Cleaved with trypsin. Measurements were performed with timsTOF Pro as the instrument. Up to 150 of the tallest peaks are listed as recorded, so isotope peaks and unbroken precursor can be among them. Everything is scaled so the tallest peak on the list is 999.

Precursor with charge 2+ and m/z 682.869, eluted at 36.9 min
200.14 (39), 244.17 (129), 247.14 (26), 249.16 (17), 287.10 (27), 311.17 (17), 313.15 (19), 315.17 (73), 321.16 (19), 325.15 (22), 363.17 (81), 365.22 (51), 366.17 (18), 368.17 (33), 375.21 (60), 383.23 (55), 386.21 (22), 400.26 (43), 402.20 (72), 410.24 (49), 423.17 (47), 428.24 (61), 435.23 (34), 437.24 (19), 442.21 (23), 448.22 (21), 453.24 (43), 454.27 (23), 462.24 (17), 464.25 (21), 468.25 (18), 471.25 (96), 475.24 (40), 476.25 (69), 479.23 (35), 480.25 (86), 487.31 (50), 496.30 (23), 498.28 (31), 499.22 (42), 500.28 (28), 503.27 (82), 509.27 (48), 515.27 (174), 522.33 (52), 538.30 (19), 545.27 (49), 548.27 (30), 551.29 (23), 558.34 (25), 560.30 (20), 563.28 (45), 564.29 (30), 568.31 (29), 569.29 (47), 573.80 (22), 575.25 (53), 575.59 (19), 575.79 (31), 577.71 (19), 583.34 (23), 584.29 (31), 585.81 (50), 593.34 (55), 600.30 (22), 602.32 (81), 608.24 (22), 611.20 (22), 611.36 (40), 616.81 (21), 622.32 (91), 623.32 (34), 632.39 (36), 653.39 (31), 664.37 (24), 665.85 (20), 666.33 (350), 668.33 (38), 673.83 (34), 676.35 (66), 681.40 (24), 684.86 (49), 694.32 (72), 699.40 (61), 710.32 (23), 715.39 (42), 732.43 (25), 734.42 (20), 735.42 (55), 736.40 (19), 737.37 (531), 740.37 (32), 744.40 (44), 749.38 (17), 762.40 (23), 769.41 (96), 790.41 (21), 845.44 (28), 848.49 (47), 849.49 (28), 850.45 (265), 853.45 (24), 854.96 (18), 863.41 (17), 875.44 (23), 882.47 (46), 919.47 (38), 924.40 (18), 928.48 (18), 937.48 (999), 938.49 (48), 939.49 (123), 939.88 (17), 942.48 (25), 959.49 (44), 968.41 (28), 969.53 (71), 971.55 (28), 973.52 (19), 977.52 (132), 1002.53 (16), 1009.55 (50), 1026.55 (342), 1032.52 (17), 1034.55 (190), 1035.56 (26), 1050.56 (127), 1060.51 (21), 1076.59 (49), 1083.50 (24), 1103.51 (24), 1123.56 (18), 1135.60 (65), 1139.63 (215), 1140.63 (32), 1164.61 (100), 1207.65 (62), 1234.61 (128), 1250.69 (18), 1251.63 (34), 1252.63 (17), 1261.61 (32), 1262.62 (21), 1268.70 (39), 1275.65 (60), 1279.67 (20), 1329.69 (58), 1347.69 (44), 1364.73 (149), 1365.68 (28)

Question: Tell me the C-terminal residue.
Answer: K (lysine).

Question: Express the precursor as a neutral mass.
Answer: 1363.723 Da, found by subtracting 1.00728 from the m/z and multiplying the difference by 2.

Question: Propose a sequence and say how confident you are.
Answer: LSNISLAYQMPK, almost certain, 99%

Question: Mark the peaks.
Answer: y3 = 375.21, y4 = 503.27, y5 = 666.33, y6 = 737.37, y7 = 850.45, y8 = 937.48, y9 = 1050.56, y10 = 1164.61, y11 = 1251.63, b3 = 315.17, b7 = 699.40, y8-H2O = 919.47, y10-H2O++ = 573.80, y11-NH3 = 1234.61, b4-H2O = 410.24, b8-NH3 = 845.44, precursor = 1364.73, YQM internal = 423.17, LAYQ internal = 476.25, y8 isotope = 938.49, y11 isotope = 1252.63
Another precursor seems to contribute: ASATGELIFDNVK (2+), giving y5 = 622.32, y7 = 848.49, y9 = 1034.55, y10 = 1135.60